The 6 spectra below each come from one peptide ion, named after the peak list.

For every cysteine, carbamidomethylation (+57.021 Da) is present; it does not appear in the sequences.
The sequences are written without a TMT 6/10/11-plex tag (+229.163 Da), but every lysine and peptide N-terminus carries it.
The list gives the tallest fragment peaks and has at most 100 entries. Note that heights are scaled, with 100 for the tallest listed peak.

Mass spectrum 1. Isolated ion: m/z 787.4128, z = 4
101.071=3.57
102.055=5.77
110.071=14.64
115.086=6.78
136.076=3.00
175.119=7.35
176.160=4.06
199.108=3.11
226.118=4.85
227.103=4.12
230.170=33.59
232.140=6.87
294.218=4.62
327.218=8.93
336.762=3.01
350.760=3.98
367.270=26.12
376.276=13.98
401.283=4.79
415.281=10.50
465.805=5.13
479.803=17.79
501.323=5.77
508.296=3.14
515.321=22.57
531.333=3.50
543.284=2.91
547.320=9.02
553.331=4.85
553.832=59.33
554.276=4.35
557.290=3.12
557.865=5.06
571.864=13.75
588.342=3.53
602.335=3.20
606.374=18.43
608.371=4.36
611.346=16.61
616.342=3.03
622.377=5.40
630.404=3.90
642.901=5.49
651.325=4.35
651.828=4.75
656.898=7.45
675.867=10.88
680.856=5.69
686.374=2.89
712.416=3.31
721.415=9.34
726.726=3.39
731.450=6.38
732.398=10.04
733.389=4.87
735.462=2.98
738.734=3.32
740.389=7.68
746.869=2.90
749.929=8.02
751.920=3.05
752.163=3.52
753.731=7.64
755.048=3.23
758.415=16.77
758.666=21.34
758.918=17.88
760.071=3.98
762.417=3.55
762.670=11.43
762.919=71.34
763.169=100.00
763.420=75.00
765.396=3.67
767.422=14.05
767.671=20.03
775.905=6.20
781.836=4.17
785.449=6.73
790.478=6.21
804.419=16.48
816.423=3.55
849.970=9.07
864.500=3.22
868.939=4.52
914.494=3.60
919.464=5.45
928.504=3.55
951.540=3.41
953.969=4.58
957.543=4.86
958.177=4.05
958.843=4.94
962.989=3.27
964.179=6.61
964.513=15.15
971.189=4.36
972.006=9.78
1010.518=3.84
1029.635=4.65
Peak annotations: y1 = 376.276, y2++ = 367.270, y6++ = 553.832, y7++ = 611.346, y8++ = 675.867, y9++ = 740.389, y10++ = 775.905, y11++ = 804.419, y12++ = 868.939, b1++ = 294.218, b2++ = 350.760, b3++ = 415.281, b4++ = 479.803, b5 = 1029.635, b5++ = 515.321, b6++ = 571.864, y7-H2O++ = 602.335, y14-H3PO4++ = 953.969, y15-H3PO4++ = 1010.518, b7-H2O++ = 606.374, b8-H3PO4++ = 656.898, b9-H3PO4++ = 721.415, b10-H3PO4++ = 749.929, b11-H3PO4++ = 785.449, b12-H3PO4++ = 849.970, b13-H3PO4++ = 914.494, b14-H3PO4++ = 972.006, precursor-H3PO4++++ = 762.919, imm. E = 102.055, cleaved tag = 230.170, precursor-H3PO4++++ M+1 = 763.169, precursor-H3PO4++++ M+2 = 763.420
Sequences that fit:
1) KLEEALST(ph)EGAEEN(deam)GNSDKK [0.90]

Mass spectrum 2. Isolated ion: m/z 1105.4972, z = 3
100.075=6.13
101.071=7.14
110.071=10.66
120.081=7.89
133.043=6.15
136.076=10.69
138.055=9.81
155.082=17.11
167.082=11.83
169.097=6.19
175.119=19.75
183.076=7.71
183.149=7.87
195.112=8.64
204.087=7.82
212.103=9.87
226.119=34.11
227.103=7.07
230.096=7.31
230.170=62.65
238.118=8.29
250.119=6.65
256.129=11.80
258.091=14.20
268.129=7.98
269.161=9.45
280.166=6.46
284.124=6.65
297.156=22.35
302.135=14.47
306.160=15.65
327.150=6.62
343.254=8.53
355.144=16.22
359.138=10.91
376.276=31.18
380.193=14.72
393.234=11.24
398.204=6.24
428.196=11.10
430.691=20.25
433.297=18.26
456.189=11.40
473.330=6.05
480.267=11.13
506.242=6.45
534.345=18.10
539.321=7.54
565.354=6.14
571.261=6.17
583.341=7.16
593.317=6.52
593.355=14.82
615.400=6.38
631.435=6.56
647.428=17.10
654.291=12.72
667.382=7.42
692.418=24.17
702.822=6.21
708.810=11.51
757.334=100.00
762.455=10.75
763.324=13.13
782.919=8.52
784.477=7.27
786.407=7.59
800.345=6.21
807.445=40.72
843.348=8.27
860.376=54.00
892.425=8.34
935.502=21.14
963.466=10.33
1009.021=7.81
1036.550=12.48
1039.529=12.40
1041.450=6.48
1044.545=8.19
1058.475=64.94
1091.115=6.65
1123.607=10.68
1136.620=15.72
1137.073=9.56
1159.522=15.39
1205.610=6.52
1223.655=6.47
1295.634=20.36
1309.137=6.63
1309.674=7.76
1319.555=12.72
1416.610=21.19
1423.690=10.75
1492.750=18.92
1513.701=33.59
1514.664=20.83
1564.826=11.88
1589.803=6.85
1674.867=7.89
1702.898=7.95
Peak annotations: y1 = 175.119, y2 = 306.160, y4 = 506.242, y6 = 763.324, y7 = 860.376, y7++ = 430.691, y9 = 1058.475, y10 = 1159.522, y11 = 1319.555, y12 = 1416.610, y12++ = 708.810, y13++ = 757.334, b1 = 393.234, b2 = 480.267, b3 = 593.355, b4 = 692.418, b5 = 807.445, b6 = 935.502, b7 = 1036.550, b10 = 1295.634, b11 = 1423.690, y7-NH3 = 843.348, y9-NH3 = 1041.450, y10-H2O++ = 571.261, a3 = 565.354, internal PPC = 355.144, internal PCT = 359.138, internal PPCT = 456.189, internal PPCTPT = 654.291, imm. Q = 101.071, imm. C(cam) = 133.043, imm. Y = 136.076, cleaved tag = 230.170
Sequences that fit:
1) YSLVDQTSGDQS(ph)PLPPCTPTPPCAEMR selected as M+1 [0.98]

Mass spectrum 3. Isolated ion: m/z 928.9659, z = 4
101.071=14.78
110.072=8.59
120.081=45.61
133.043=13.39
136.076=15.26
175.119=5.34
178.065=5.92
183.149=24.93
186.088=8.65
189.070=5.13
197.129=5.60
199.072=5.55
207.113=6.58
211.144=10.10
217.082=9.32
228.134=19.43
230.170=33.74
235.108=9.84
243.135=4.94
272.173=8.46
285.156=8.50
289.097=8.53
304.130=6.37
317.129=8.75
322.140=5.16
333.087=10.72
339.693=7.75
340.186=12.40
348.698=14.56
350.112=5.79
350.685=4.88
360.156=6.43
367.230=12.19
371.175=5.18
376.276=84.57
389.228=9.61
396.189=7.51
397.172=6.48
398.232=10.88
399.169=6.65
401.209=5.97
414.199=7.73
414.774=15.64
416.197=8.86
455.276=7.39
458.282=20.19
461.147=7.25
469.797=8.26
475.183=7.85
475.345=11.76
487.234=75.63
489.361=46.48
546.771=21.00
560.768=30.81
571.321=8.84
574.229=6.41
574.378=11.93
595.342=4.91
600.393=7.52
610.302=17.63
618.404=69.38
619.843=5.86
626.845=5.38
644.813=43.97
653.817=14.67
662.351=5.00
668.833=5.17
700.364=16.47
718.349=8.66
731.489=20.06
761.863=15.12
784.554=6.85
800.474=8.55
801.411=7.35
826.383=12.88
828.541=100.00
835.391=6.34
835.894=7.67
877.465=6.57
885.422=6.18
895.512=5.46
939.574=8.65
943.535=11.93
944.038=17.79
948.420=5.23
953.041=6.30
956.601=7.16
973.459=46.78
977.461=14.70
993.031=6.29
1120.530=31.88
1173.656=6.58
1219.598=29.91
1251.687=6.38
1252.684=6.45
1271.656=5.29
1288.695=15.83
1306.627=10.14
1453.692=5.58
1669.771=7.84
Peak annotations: y1 = 376.276, y2 = 489.361, y3 = 618.404, y4 = 731.489, y5 = 828.541, y5++ = 414.774, y6 = 956.601, y8 = 1173.656, b1 = 367.230, b3 = 571.321, b4 = 700.364, b4++ = 350.685, b5 = 801.411, b5++ = 401.209, b7 = 973.459, b7++ = 487.234, b8 = 1120.530, b8++ = 560.768, b9 = 1219.598, b9++ = 610.302, b10 = 1306.627, b10++ = 653.817, b11 = 1453.692, b13 = 1669.771, b13++ = 835.391, b16++ = 977.461, y3-H2O = 600.393, y6-NH3 = 939.574, y6-H2O++ = 469.797, y9-NH3 = 1271.656, b10-H2O++ = 644.813, b11-H2O++ = 718.349, b12-H2O++ = 761.863, b13-H2O++ = 826.383, internal PI-CO = 183.149, internal QG = 186.088, internal GM = 189.070, internal SE-H2O = 199.072, internal SF-CO = 207.113, internal PI = 211.144, internal SE = 217.082, internal VQ = 228.134, internal SF = 235.108, internal IE = 243.135, internal VQG = 285.156, internal CQ = 289.097, internal SFS-H2O = 304.130, internal QGM = 317.129, internal SFS = 322.140, internal N(deam)GC = 333.087, internal PIE = 340.186, internal EVQG = 414.199, internal VQGM = 416.197, internal N(deam)GCQ = 461.147, imm. Q = 101.071, imm. H = 110.072, imm. F = 120.081, imm. C(cam) = 133.043, cleaved tag = 230.170, b13++ M+1 = 835.894
Sequences that fit:
1) HGFETGDFVSFSEVQGMVQLN(deam)GCQPIEIK [0.90]

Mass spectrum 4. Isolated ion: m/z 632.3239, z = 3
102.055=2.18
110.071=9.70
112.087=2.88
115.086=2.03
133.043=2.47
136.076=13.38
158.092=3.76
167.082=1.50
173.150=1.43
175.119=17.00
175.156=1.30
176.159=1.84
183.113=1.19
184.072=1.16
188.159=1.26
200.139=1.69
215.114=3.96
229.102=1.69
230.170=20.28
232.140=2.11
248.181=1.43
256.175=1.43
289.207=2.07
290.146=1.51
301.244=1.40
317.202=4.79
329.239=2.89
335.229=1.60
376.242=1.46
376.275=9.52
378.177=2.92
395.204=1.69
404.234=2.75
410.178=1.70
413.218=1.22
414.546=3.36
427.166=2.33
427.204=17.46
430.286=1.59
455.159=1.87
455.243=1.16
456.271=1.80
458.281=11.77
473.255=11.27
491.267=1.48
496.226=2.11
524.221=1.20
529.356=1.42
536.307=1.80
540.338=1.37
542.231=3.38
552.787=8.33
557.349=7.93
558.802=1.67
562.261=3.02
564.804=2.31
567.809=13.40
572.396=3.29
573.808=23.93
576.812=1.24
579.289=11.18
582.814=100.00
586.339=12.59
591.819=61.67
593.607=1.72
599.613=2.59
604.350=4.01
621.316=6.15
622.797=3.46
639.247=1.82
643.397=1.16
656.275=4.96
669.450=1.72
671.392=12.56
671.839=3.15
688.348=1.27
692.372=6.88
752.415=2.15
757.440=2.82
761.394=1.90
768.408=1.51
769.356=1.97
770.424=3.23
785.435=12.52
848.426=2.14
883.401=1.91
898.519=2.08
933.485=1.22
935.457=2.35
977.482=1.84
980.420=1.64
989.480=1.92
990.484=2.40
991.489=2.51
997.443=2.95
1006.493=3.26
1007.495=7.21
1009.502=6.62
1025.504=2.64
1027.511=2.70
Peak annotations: y1 = 175.119, y2 = 290.146, y3 = 427.204, y4 = 542.231, y5 = 656.275, y6 = 769.356, y7 = 883.401, y8 = 997.443, b1 = 329.239, b2 = 458.281, b3 = 557.349, b4 = 671.392, b5 = 785.435, b6 = 898.519, y1-NH3 = 158.092, y3-NH3 = 410.178, y4-H2O = 524.221, y5-NH3 = 639.247, y8-NH3 = 980.420, b5-NH3 = 768.408, a1 = 301.244, a2 = 430.286, a3 = 529.356, a4 = 643.397, a5 = 757.440, imm. E = 102.055, imm. H = 110.071, imm. R-NH3 = 112.087, cleaved tag = 230.170
Sequences that fit:
1) VEVNNLNNLNN(deam)HDR [0.95]

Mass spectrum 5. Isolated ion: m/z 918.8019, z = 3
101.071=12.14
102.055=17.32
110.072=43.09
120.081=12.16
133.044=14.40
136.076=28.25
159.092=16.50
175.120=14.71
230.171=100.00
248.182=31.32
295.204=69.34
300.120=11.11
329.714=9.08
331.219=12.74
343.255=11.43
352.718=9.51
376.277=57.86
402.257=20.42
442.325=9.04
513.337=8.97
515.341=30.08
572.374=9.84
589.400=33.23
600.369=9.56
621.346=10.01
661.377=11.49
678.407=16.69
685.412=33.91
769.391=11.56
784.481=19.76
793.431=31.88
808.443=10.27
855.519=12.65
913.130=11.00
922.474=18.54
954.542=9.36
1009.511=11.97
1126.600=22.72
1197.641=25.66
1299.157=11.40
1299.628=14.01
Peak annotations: y1 = 376.277, y3 = 589.400, y3++ = 295.204, y4++ = 352.718, y8 = 1126.600, y9 = 1197.641, b1 = 331.219, b2 = 402.257, b3 = 515.341, b4 = 678.407, b5 = 793.431, b6 = 922.474, b7 = 1009.511, y3-NH3 = 572.374, precursor-NH3+++ = 913.130, imm. E = 102.055, imm. F = 120.081, imm. C(cam) = 133.044, imm. Y = 136.076, cleaved tag = 230.171
Sequences that fit:
1) TALYDESCSSTLASTFSN(deam)GRK [0.90]

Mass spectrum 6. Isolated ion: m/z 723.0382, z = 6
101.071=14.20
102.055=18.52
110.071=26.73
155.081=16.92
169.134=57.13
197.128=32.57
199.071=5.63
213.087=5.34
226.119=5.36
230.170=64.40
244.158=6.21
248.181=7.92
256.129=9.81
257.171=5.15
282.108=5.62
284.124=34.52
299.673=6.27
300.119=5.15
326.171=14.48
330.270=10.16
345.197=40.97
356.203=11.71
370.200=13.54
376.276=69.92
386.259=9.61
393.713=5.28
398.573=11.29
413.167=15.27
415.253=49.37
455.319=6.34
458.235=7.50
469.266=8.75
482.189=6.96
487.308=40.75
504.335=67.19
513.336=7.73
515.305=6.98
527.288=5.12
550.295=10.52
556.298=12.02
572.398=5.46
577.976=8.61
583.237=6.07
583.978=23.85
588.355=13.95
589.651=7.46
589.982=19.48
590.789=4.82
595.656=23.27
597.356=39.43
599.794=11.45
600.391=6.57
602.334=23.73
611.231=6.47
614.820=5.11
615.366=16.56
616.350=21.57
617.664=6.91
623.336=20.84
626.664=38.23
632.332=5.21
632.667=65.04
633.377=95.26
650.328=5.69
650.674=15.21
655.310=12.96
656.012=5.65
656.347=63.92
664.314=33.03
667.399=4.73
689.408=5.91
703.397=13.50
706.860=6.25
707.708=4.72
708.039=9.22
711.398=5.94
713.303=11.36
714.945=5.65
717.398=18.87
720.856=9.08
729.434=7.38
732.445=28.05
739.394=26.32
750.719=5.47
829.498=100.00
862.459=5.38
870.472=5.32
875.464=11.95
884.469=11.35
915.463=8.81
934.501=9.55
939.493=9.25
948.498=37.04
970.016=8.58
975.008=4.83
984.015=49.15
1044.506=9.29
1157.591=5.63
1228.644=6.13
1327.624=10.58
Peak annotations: y1 = 376.276, y2 = 504.335, y3 = 633.377, y4 = 732.445, y5 = 829.498, y5++ = 415.253, y8++ = 714.945, y11++ = 934.501, y11+++ = 623.336, b1 = 345.197, b3 = 515.305, b4 = 602.334, b5 = 739.394, b5++ = 370.200, b7++ = 597.356, b7+++ = 398.573, b9++ = 703.397, b9+++ = 469.266, b11+++ = 527.288, b12+++ = 556.298, b13++ = 884.469, b13+++ = 589.982, b14++ = 948.498, b14+++ = 632.667, b15++ = 984.015, b15+++ = 656.347, b17+++ = 707.708, b18+++ = 750.719, y2-NH3++ = 244.158, y3-H2O = 615.366, y3-NH3 = 616.350, b7-H2O++ = 588.355, b13-H2O++ = 875.464, b14-H2O++ = 939.493, b15-H2O++ = 975.008, a3 = 487.308, a5 = 711.398, internal PG = 155.081, internal PV-CO = 169.134, internal PV = 197.128, internal PD = 213.087, internal APG = 226.119, internal PDS-H2O = 282.108, internal PGE = 284.124, internal PDS = 300.119, internal PVE = 326.171, internal PGEE = 413.167, internal PK = 455.319, internal KEI = 600.391, internal PKPD = 667.399, internal EKEI = 729.434, imm. Q = 101.071, imm. E = 102.055, imm. H = 110.071, cleaved tag = 230.170, b17+++ M+1 = 708.039
Sequences that fit:
1) N(deam)GLSHPKPDSSSTQAPGEESET(ph)EKEIPVEQK [0.90]

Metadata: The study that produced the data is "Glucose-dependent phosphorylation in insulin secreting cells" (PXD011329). The sample was prepared from Rattus norvegicus. Peptides were generated by digestion with trypsin. Run on LTQ Orbitrap Elite.